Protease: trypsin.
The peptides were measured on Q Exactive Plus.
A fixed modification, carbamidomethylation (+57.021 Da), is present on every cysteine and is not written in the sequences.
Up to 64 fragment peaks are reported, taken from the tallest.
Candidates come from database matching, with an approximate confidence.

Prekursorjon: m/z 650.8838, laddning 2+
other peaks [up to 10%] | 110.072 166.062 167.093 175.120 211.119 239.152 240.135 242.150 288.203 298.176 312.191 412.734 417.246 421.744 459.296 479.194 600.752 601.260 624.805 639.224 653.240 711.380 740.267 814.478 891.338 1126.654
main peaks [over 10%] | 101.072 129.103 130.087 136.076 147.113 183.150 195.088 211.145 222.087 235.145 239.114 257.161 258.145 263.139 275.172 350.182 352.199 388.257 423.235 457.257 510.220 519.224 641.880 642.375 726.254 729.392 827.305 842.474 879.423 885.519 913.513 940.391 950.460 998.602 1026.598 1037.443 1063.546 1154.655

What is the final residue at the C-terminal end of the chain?
Lysine, written K.

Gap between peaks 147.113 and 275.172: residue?
Observed 128.059, residue mass 128.059, matched to glutamine (Q).

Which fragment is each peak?
147.113  y(1) +K
275.172  y(2) +Q
388.257  y(3) +L
459.296  y(4) +A
729.392  b(6)
842.474  b(7) +L
421.744  b(7)^2
913.513  b(8) +A
457.257  b(8)^2
1026.598  b(9) +L
1154.655  b(10) +Q
129.103  y(1)-H2O
130.087  y(1)-NH3
257.161  y(2)-H2O
258.145  y(2)-NH3
711.380  b(6)-H2O
412.734  b(7)-H2O^2
101.072  a(1)
814.478  a(7)
885.519  a(8)
998.602  a(9)
1126.654  a(10)
641.880  prec-H2O^2
642.375  prec-NH3^2

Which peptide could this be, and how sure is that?
QRLETTLALQK - confident

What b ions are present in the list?
b6, b7, b8, b9 and b10.

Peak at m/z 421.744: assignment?
That's b(7)^2 at m/z 421.744, in other words the first 7 residues (QRLETTL), charge 2+.